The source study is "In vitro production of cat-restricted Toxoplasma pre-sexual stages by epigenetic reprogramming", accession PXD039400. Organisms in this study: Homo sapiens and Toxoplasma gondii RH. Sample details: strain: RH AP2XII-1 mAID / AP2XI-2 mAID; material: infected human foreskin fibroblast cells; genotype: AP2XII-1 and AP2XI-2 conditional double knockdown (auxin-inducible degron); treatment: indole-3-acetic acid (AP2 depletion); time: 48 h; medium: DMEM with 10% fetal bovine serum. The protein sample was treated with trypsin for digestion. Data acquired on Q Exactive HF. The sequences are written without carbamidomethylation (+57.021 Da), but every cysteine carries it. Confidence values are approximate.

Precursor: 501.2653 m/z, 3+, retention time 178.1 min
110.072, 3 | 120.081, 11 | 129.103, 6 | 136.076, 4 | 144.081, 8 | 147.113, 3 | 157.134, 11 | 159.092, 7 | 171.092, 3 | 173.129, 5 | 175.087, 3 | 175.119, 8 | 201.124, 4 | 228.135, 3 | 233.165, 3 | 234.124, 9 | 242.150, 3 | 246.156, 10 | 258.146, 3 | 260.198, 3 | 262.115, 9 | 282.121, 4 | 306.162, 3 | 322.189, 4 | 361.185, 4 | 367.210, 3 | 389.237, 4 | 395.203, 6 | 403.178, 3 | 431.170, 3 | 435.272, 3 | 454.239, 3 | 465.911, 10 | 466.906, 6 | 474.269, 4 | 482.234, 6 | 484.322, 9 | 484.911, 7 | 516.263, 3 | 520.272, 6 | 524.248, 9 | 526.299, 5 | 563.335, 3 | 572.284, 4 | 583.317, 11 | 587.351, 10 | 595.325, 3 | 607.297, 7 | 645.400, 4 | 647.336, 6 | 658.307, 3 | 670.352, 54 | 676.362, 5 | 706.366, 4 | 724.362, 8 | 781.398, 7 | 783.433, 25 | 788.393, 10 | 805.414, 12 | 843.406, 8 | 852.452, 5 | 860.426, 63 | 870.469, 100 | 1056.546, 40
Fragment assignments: 147.113 = y1 +K; 389.237 = y3 +LE; 526.299 = y4 +H; 583.317 = y5 +G; 670.352 = y6 +S; 783.433 = y7 +I; 870.469 = y8 +S; 1056.546 = y9 +W; 129.103 = y1-18; 258.146 = y2-18; 852.452 = y8-18; 520.272 = y9-17^2+; 157.134 = a2; 173.129 = internal-SI-28; 201.124 = internal-SI; 228.135 = internal-LN; 282.121 = internal-SGH; 395.203 = internal-ISGH; 110.072 = immonium H; 120.081 = immonium F; 159.092 = immonium W
Proposed peptide: ALNFWSISGHLEK
Confidence in the match: 0.99
PTMs: none
Error: +1.0 ppm
Intensity explained: 51%
Bonds covered: 8 of 12